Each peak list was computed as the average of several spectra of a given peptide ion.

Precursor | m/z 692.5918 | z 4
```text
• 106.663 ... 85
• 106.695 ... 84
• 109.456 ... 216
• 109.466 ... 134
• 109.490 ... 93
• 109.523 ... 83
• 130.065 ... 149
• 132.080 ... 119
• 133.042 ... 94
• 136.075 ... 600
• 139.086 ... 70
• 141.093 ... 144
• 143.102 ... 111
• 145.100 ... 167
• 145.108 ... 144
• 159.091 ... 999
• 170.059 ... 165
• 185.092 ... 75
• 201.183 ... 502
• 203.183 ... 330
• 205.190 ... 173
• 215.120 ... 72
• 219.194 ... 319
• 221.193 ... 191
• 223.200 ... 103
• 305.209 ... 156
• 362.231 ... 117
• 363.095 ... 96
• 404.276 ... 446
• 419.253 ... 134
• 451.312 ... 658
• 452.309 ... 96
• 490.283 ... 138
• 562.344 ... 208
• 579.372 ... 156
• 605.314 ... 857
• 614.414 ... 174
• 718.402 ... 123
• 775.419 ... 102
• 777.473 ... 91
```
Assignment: [+304.2054]-GGADLGNGDTTC[+57.0215]DSYTLWQK[+304.2054]
Confidence in the match: 0.90
Molecular formula: C104[13C]14H183N31[15N]2O41S
Monoisotopic mass: 2766.3380 Da
Share of listed intensity explained: 52%
Source protein: Myrosinase 1 (TGG1, P37702)
Order taken from the database: N7-W18
Labelled peaks: 451.31 is y_1 | 579.37 is y_2 | 362.23 is b_1 | 419.25 is b_2 | 490.28 is b_3 | 605.31 is b_4 | 718.40 is b_5 | 775.42 is b_6 | 562.34 is y_2-NH3 | 363.10 is int C[+57.0215]DS | 133.04 is C(cam) immonium | 136.08 is Y immonium | 159.09 is W immonium | 305.21 is intact tag | 452.31 is y_1 iso1

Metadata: organism=Arabidopsis thaliana. MS2 fragmentation method: HCD.